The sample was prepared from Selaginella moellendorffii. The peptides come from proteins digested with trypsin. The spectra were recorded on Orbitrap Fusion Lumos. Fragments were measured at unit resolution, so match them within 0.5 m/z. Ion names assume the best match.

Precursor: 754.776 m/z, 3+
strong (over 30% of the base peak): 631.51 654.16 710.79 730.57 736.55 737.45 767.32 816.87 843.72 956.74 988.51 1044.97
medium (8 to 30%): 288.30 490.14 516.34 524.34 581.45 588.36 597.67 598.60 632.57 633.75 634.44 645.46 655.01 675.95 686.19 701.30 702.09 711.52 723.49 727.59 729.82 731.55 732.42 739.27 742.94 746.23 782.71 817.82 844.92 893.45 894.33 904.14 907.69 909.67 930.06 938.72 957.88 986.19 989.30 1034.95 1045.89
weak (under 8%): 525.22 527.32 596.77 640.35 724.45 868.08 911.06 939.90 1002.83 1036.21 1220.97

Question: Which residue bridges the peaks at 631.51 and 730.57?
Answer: Observed difference: 99.06. Matching residue: valine (V). Residue mass: 99.07.

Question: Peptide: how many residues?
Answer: 21 residues.

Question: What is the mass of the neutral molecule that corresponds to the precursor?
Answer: 2261.306 Da. Working: subtract the proton mass 1.00728 from the m/z, then multiply by 3.

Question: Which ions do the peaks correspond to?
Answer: 288.30 = y2, 490.14 = b10^2, 516.34 = y4, 527.32 = b5, 581.45 = b6-17, 597.67 = b12^2, 598.60 = b6, 631.51 = y5, 632.57 = y5 isotope, 654.16 = b13^2, 710.79 = b14^2, 730.57 = y6, 731.55 = y6 isotope, 767.32 = b15^2, 816.87 = b16^2, 843.72 = y7, 844.92 = y7 isotope, 904.14 = y17^2, 907.69 = b9, 938.72 = b18^2 or y8-18, 956.74 = y8, 957.88 = y8 isotope, 988.51 = b19^2, 1044.97 = b20^2

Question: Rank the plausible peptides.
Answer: QIVDAAPVIASQLLLVDEVIR
Probability correct: 99%